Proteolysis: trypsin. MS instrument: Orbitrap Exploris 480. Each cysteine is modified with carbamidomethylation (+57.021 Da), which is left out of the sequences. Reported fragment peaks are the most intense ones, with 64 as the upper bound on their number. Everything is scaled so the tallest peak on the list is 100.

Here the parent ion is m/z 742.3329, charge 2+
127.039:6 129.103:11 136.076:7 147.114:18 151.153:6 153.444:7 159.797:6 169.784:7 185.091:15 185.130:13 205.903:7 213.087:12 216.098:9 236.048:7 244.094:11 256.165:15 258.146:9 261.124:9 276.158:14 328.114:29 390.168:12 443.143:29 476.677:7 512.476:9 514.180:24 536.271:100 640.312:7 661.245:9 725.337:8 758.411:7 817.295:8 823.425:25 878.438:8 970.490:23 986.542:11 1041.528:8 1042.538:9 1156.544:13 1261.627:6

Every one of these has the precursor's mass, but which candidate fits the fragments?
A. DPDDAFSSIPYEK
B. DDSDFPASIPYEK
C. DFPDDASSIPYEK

Answer A: DPDDAFSSIPYEK.

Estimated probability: 99%
Peak identities:
129.103,y1-H2O
136.076,immonium Y
147.114,y1
185.091,a2
213.087,b2
258.146,y2-H2O
261.124,int PY
276.158,y2
328.114,b3
390.168,int PYE
443.143,b4
514.180,b5
536.271,y4
661.245,b6
817.295,b8-H2O
823.425,y7
970.490,y8
1041.528,y9
1042.538,y9 iso1
1156.544,y10